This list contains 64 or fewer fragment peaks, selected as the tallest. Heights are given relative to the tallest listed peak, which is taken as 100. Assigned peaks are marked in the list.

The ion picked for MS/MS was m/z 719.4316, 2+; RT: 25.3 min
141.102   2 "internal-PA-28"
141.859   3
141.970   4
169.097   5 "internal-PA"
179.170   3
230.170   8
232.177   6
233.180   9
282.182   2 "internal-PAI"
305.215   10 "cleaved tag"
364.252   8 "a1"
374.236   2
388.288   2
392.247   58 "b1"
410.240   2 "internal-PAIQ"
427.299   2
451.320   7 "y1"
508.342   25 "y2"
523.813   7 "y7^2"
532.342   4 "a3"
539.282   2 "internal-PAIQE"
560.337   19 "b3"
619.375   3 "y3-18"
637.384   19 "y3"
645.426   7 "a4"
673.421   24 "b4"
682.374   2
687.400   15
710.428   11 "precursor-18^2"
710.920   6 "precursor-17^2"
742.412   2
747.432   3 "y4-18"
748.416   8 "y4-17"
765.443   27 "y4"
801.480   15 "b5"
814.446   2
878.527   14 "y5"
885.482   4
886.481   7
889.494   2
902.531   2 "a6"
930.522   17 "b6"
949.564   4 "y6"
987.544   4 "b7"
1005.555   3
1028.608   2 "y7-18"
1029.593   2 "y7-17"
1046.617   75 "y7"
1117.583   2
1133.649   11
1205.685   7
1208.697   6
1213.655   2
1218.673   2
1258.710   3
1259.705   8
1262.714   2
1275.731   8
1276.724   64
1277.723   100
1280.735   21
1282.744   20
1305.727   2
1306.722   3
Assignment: [TMTpro]-SPAIQEGK[TMTpro]
Probability: 0.99
Theoretical neutral mass: 1436.8484 Da
Precursor mass error: +0.2 ppm
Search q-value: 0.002
Protein's organism: Mus musculus
Order not fixed by the main ion series: none

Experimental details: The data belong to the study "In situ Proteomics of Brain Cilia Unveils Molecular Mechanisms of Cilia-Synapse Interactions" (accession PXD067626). Sample source (organism): Mus musculus. The sample: extract: streptavidin-enriched biotinylated proteins; fraction: fraction 5. Digested with trypsin. Fragmentation by HCD.